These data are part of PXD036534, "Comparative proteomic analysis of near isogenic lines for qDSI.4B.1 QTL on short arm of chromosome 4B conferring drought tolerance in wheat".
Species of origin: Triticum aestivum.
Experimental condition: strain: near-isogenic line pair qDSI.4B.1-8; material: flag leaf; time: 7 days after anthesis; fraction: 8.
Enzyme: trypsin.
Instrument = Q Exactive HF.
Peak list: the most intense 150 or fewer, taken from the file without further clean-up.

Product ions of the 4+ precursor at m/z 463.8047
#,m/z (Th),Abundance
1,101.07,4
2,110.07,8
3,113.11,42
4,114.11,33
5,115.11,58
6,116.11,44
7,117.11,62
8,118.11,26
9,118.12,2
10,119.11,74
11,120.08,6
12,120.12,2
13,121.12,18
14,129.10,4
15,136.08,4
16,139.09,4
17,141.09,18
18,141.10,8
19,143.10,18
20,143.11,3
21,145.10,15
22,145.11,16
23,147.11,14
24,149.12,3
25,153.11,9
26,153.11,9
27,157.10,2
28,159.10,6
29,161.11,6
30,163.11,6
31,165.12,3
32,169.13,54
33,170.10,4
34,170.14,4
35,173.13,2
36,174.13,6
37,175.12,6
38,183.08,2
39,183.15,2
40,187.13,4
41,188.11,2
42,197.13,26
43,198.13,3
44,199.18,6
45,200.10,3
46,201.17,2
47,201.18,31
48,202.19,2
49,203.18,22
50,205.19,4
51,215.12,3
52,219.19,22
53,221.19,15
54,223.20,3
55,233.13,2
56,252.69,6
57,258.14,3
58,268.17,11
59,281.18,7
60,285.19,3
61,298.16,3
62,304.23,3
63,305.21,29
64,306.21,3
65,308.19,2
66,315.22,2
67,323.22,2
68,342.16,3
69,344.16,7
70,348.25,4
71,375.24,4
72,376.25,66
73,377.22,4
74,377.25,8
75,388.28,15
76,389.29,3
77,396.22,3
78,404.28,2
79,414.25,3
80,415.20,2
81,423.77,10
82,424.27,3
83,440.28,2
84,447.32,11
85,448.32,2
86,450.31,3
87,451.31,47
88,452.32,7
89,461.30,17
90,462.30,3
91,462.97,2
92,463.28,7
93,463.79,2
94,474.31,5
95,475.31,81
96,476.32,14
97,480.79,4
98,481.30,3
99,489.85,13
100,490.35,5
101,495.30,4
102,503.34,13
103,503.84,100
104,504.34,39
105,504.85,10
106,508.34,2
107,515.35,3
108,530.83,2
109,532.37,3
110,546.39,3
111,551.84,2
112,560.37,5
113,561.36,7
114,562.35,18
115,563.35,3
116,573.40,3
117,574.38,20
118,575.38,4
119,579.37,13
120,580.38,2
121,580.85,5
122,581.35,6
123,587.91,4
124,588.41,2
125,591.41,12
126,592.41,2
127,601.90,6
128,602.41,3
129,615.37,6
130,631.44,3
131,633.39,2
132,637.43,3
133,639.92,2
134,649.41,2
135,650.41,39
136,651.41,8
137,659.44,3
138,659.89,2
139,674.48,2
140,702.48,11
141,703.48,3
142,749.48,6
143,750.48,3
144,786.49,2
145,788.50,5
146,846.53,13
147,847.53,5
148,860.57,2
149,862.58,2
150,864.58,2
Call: [+304.2054]-AVVK[+304.2054]PVAQK[+304.2054]
Posterior probability: 90%
Lower-ranked matches: -
Elemental formula: C64[13C]21H150N21[15N]3O20 | Theoretical neutral mass: 1851.2074 Da | Mass error: -9.5 ppm | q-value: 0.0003 | Precursor neutral mass: 1851.190 Da
What each peak is: 451.31 [y1]; 579.37 [y2]; 650.41 [y3]; 749.48 [y4]; 375.24 [y4^2+]; 846.53 [y5]; 423.77 [y5^2+]; 639.92 [y6^2+]; 376.25 [b1]; 475.31 [b2]; 574.38 [b3]; 503.84 [b4^2+]; 601.90 [b6^2+]; 637.43 [b7^2+]; 561.36 [y2-H2O]; 562.35 [y2-NH3]; 633.39 [y3-NH3]; 348.25 [a1]; 447.32 [a2]; 546.39 [a3]; 169.13 [int(PV-CO)]; 197.13 [int(PV)]; 200.10 [int(AQ)]; 268.17 [int(PVA)]; 396.22 [int(PVAQ)]; 532.37 [int(VK[+304.2054])]; 631.44 [int(VVK[+304.2054])]; 101.07 [imm(Q)]; 305.21 [whole tag]; 113.11 [reporter ion]; 114.11 [reporter ion]; 115.11 [reporter ion]; 116.11 [reporter ion]; 117.11 [reporter ion]; 118.11 [reporter ion]; 118.12 [reporter ion]; 119.11 [reporter ion]; 120.12 [reporter ion]; 121.12 [reporter ion]; 170.14 [int(PV-CO) isotope]; 198.13 [int(PV) isotope]; 306.21 [whole tag isotope]; 377.25 [b1 isotope]; 424.27 [y5^2+ isotope]; 448.32 [a2 isotope]; 452.32 [y1 isotope]; 476.32 [b2 isotope]; 504.34 [b4^2+ isotope]; 504.85 [b4^2+ 2nd isotope]; 563.35 [y2-NH3 isotope]; 575.38 [b3 isotope]; 580.38 [y2 isotope]; 602.41 [b6^2+ isotope]; 651.41 [y3 isotope]; 750.48 [y4 isotope]; 847.53 [y5 isotope]